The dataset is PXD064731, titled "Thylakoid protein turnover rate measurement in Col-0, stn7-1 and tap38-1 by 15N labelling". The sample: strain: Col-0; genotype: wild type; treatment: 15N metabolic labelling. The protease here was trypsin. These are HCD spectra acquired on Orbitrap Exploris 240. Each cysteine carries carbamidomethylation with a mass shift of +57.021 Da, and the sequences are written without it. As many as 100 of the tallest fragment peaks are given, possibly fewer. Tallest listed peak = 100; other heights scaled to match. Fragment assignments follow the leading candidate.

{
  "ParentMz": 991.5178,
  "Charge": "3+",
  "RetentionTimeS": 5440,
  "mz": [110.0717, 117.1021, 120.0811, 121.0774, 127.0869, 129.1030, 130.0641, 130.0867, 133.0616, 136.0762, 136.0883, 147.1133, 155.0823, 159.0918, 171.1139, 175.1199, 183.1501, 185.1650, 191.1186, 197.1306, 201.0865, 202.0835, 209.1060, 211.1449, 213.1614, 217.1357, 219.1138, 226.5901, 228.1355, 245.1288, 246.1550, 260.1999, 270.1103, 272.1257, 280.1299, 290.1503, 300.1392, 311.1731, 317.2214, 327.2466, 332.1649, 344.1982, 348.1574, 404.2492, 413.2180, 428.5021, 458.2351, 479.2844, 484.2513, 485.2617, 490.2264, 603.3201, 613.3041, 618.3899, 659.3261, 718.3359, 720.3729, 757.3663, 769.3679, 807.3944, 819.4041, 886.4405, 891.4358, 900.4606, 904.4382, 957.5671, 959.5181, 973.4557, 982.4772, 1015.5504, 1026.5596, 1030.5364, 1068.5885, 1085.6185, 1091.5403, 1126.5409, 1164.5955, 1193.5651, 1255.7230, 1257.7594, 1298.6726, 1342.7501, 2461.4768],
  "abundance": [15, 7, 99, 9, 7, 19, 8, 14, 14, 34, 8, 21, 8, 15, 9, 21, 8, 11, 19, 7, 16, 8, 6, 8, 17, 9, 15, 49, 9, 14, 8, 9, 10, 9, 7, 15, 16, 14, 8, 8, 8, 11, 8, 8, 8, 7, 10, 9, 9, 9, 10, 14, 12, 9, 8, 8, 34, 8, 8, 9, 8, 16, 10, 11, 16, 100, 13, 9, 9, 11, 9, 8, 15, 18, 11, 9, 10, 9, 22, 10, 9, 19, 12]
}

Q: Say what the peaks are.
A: 147.11: y1, 317.22: y3, 404.25: y4, 618.39: y6, 957.57: y9, 479.28: y9++, 1085.62: y10, 1255.72: y12, 1342.75: y13, 219.11: b2, 290.15: b3, 490.23: b5, 603.32: b6, 718.34: b7, 904.44: b9, 129.10: y1-H2O, 130.09: y1-NH3, 1068.59: y10-NH3, 886.44: b9-H2O, 191.12: a2, 272.13: AEA internal, 300.14: PMA internal, 348.16: FAE internal, 613.30: PMALAE internal, 120.08: imm F

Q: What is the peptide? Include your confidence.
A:
1) AFAEALDSVPMALAENSGLQPIETLSAVK (confident, 99%)

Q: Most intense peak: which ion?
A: The m/z 957.5671 peak is y9, meaning the last 9 residues (PIETLSAVK), charge 1+.